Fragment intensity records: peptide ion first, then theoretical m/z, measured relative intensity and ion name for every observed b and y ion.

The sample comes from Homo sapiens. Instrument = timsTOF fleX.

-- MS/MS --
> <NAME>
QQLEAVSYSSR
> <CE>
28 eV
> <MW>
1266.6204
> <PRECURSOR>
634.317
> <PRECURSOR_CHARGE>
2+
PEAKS
257.12 = 7041 "b2"
512.25 = 4480 "y4"
570.29 = 8560 "b5"
599.28 = 10000 "y5"
669.36 = 3601 "b6"
698.35 = 2480 "y6"
769.38 = 4080 "y7"
898.43 = 3760 "y8"
1011.51 = 3359 "y9"
1139.57 = 3279 "y10"

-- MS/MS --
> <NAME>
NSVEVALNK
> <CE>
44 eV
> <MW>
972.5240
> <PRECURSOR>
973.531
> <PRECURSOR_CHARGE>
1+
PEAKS
301.15 = 7100 "b3"
374.24 = 4783 "y3"
430.19 = 9131 "b4"
445.28 = 10000 "y4"
600.30 = 4783 "b6"
713.38 = 7534 "b7"
827.43 = 3914 "b8"

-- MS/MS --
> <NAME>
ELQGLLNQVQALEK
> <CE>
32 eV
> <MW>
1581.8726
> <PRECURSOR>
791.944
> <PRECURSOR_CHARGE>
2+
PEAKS
276.16 = 4094 "y2"
371.19 = 4094 "b3"
389.24 = 10000 "y3"
428.21 = 5273 "b4"
460.28 = 5747 "y4"
541.30 = 5591 "b5"
588.34 = 7637 "y5"
654.38 = 2205 "b6"
687.40 = 7793 "y6"
768.43 = 5195 "b7"
815.46 = 3701 "y7"
896.48 = 3701 "b8"
929.51 = 7793 "y8"
995.55 = 4094 "b9"
1042.59 = 8423 "y9"
1123.61 = 6772 "b10"
1194.65 = 3386 "b11"
1212.69 = 1812 "y11"
1307.73 = 4646 "b12"

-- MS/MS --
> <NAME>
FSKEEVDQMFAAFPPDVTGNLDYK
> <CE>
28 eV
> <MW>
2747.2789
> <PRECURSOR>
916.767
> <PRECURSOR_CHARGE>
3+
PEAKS
310.18 = 1801 "y2"
538.29 = 4133 "y4"
609.80 = 5269 "y11^2+"
621.28 = 6333 "b10^2+"
656.80 = 4133 "b11^2+"
692.32 = 7734 "b12^2+"
720.36 = 3401 "b6"
765.85 = 10000 "b13^2+"
810.40 = 1267 "y7"
814.38 = 4468 "b14^2+"
1020.47 = 600 "b18^2+"
1094.48 = 3601 "b9"
1121.55 = 1666 "y10"
1162.55 = 3267 "b21^2+"
1218.60 = 4399 "y11"
1220.06 = 2267 "b22^2+"
1301.59 = 4800 "b23^2+"
1365.67 = 1600 "y12"
1507.74 = 3799 "y14"
1530.69 = 733 "b13"